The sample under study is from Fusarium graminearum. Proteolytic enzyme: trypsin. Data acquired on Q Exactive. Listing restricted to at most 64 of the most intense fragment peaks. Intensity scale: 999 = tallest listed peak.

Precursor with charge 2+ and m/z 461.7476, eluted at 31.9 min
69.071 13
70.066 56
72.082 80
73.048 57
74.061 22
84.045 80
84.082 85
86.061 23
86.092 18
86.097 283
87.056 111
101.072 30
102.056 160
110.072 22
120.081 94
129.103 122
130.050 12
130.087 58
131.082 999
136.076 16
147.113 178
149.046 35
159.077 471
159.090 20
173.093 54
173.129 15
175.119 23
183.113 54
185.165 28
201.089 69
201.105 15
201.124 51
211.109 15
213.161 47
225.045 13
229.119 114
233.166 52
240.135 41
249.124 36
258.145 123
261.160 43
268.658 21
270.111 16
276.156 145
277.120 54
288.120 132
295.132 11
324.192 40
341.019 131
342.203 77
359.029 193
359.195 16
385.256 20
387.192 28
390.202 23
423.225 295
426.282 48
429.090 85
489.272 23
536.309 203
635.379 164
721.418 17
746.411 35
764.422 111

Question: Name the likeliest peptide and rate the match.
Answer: SAEVIFEK
How sure: 0.99
Other candidates: -

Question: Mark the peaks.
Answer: 72.082 -> Imm-V; 84.045 -> Imm-E-18; 84.082 -> Imm-K-17; 86.097 -> Imm-L/I; 102.056 -> Imm-E; 120.081 -> Imm-F; 129.103 -> y1-18; 130.087 -> y1-17; 131.082 -> a2; 147.113 -> y1; 159.077 -> b2; 173.093 -> internal AE-28; 185.165 -> internal VI-28; 201.089 -> internal AE; 201.124 -> internal EV-28; 211.109 -> internal EV-18; 213.161 -> internal VI; 229.119 -> internal EV; 233.166 -> internal IF-28; 249.124 -> internal FE-28; 258.145 -> y2-18; 261.160 -> internal IF; 268.658 -> y4^2; 270.111 -> b3-18; 276.156 -> y2; 277.120 -> internal FE; 288.120 -> b3; 324.192 -> internal EVI-18; 342.203 -> internal EVI; 359.195 -> a4; 387.192 -> b4; 390.202 -> internal IFE; 423.225 -> y3; 489.272 -> internal EVIF; 536.309 -> y4; 635.379 -> y5; 746.411 -> y6-18; 764.422 -> y6

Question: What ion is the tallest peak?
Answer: m/z 131.082, ion a2, the first 2 residues (SA), charge 1+, minus CO.

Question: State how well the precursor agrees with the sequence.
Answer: The m/z should be 461.7477 in theory, so the error is -0.1 ppm.